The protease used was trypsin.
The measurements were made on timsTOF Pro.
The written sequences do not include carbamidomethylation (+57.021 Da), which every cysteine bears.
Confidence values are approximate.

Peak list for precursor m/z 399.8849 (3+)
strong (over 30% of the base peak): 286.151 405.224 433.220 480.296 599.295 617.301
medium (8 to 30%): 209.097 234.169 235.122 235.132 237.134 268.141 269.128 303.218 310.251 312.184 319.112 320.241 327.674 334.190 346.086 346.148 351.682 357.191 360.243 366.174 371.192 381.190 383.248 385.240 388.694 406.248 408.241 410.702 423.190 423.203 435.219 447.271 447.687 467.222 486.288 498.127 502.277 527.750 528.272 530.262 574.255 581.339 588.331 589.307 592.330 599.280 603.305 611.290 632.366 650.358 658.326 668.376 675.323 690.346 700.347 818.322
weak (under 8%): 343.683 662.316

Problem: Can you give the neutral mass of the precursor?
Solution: The m/z less the proton mass (1.00728), all multiplied by 3, is 1196.633 Da.

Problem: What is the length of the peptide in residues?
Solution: Length: 10 residues.

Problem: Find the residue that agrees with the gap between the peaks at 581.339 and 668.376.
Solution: Between the peaks lies a gap of 87.037, matching serine (S), for which the residue mass is 87.032.

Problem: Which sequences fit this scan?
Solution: REFPSTPHVK - 99%

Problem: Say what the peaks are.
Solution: 237.134 [internal-HV], 268.141 [b2-H2O], 269.128 [b2-NH3], 286.151 [b2], 334.190 [internal-PHV], 405.224 [a3], 433.220 [b3], 480.296 [y4], 502.277 [a4], 530.262 [b4], 581.339 [y5], 589.307 [a5], 599.295 [b5-H2O], 617.301 [b5], 650.358 [y6-H2O], 668.376 [y6], 700.347 [b6-H2O]

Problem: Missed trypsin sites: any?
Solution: Total missed: 1 (after R1).